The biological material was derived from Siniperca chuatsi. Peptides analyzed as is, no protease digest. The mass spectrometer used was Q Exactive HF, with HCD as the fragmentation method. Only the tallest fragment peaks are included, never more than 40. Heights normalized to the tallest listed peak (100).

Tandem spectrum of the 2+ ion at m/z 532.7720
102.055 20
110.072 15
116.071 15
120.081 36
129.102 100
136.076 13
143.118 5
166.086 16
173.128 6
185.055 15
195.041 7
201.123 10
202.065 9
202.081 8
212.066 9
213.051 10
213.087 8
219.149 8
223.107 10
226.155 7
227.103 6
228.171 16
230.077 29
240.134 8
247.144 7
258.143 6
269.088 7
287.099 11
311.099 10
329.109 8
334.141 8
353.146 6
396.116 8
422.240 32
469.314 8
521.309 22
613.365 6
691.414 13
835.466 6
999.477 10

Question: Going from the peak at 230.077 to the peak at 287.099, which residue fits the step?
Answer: A residue mass of 57.021, that of glycine (G), matches the observed gap of 57.022.

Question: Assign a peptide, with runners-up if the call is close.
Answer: DNGSGLVKAGF
Estimated confidence: firm, 99%

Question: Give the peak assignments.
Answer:
- imm. F, 120.081
- y1, 166.086
- a2, 202.081
- b2-H2O, 212.066
- b2-NH3, 213.051
- y2, 223.107
- b2, 230.077
- internal SGL-H2O, 240.134
- internal SGL, 258.143
- b3-H2O, 269.088
- b3, 287.099
- y4, 422.240
- y5, 521.309
- y7, 691.414
- y9, 835.466